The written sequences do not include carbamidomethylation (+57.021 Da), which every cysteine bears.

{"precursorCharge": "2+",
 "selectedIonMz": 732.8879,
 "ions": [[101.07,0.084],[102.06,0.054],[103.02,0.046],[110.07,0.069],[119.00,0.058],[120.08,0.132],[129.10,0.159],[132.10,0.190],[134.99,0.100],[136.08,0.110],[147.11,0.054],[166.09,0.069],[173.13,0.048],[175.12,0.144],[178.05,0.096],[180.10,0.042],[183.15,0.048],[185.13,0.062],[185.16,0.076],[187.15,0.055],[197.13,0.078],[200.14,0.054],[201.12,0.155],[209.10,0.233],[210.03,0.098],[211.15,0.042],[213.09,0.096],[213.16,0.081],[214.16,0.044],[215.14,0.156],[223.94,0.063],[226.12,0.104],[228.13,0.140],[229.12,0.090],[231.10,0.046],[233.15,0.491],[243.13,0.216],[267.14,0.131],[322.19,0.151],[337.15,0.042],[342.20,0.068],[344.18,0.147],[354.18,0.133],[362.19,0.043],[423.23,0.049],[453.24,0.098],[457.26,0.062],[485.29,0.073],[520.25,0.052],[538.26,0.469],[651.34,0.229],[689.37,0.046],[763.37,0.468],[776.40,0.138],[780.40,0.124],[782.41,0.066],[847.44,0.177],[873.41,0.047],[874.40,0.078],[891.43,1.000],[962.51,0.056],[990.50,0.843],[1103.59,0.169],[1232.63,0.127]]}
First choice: AHLTDPQQVLETL (confident, 99%)
Modifications: none | Calculated monoisotopic mass: 1463.7620 Da | Precursor mass error: -0.5 ppm | Protein: Trehalose-phosphatase (TPS2, P31688) | Residues: 831-843 | Organism: Saccharomyces cerevisiae | Observed mass: 1463.761 Da
Fragment ions:
132.10 → y1
233.15 → y2
362.19 → y3
209.10 → b2
322.19 → b3
423.23 → b4
538.26 → b5
763.37 → b7
891.43 → b8
990.50 → b9
1103.59 → b10
1232.63 → b11
215.14 → y2-H2O
344.18 → y3-H2O
457.26 → y4-H2O
520.25 → b5-H2O
874.40 → b8-NH3
962.51 → a9
185.16 → int. VL-CO
200.14 → int. QV-CO
213.09 → int. DP
213.16 → int. VL
226.12 → int. PQ
228.13 → int. QV
231.10 → int. ET
243.13 → int. LE
342.20 → int. VLE
354.18 → int. PQQ
453.24 → int. PQQV
101.07 → imm. Q
102.06 → imm. E
110.07 → imm. H

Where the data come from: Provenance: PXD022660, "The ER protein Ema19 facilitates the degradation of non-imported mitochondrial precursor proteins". The study's record names Chlamydomonas reinhardtii and Saccharomyces cerevisiae. Sample details: material: cell lysate; medium: full medium with 2% glucose; extract: GFP-Trap co-immunoprecipitation, on-bead tryptic digest. Cleaved with trypsin. MS used: Q Exactive HF. Multiply charged fragments may be listed at their singly charged m/z, since the data were charge-deconvoluted.